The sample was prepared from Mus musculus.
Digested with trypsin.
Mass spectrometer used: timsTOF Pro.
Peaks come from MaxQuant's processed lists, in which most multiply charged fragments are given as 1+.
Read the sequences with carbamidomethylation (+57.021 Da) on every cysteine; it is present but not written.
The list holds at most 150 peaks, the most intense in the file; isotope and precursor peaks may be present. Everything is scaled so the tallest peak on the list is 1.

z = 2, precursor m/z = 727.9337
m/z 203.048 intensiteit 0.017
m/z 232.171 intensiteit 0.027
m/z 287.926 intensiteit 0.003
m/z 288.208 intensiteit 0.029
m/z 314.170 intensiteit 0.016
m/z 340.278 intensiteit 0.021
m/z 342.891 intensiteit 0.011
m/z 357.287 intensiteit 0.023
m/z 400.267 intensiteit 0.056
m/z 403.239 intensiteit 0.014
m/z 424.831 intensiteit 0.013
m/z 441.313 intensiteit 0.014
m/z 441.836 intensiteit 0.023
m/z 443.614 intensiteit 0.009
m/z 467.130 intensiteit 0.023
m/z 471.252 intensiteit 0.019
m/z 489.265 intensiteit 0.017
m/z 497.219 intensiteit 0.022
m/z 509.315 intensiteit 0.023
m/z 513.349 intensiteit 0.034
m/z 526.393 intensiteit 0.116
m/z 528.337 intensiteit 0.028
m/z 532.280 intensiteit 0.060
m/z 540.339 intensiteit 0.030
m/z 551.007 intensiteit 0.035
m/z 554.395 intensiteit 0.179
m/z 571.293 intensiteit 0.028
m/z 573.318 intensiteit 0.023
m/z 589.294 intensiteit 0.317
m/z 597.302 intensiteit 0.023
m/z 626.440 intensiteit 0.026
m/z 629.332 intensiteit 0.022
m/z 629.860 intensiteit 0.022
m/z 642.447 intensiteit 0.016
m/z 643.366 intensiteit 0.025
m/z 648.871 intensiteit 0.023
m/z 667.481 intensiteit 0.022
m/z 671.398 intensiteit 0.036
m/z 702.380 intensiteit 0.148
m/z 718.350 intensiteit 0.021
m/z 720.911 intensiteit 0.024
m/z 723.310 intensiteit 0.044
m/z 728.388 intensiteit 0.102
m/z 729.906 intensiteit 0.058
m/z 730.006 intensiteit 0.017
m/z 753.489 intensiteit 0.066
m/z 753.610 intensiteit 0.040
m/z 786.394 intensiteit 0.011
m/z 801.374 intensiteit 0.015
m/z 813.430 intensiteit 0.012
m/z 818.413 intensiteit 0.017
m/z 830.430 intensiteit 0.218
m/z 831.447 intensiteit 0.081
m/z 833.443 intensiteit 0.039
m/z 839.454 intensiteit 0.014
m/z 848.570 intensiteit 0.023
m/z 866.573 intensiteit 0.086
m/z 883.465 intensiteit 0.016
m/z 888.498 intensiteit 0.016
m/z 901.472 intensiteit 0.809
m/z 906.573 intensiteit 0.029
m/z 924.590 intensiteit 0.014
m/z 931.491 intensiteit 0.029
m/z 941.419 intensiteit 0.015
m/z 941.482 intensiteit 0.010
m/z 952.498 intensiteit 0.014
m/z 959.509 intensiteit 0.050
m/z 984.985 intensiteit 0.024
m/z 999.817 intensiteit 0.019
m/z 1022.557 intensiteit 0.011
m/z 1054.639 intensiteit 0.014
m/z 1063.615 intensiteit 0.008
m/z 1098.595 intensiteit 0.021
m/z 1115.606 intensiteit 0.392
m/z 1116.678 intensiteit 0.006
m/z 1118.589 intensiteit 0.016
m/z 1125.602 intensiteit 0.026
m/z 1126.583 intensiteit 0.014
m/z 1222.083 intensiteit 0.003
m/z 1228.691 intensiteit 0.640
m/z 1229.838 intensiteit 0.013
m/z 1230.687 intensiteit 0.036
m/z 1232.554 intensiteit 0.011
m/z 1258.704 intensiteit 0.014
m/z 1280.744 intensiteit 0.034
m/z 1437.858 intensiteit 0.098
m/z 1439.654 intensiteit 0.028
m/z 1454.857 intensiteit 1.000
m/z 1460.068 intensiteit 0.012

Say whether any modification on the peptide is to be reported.
Yes. The peptide carries the following: hydroxyisobutyrylation on K4.

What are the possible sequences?
LIIK[+86.0368]AQLGEDIR
Match confidence: 90%

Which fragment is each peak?
y2 at 288.208, a4 at 526.393, y4 at 532.280, b4 at 554.395, y5-H2O at 571.293, y5 at 589.294, y11++ at 671.398, y6 at 702.380, b6 at 753.489, y7 at 830.430, b7-H2O at 848.570, b7 at 866.573, y8-H2O at 883.465, y8 at 901.472, b8-NH3 at 906.573, y9-NH3 at 1098.595, y9 at 1115.606, y10 at 1228.691, b11 at 1280.744, p at 1454.857

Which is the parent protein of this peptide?
TFG protein (Tfg, Q9Z1A1), residues 11 to 22.